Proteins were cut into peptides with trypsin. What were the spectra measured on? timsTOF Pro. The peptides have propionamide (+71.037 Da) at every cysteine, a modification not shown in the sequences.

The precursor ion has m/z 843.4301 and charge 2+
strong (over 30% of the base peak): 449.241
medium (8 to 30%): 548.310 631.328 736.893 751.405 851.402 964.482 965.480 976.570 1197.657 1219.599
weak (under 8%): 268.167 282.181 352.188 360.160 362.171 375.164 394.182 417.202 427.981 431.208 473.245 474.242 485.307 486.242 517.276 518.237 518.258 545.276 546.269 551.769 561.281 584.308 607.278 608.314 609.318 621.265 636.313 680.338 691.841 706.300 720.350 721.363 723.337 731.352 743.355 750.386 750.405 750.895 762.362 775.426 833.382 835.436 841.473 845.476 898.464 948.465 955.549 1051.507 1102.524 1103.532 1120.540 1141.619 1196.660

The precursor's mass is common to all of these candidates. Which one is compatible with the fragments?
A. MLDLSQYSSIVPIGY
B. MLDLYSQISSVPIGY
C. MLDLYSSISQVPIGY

The answer is B.

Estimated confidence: 0.99
Peak identities:
268.167	int PIG
352.188	y3
360.160	b3
449.241	y4
473.245	b4
548.310	y5
608.314	a5
636.313	b5
723.337	b6
833.382	b7-18
851.402	b7
964.482	b8
965.480	b8 13C
1051.507	b9
1120.540	b10-18
1219.599	b11-18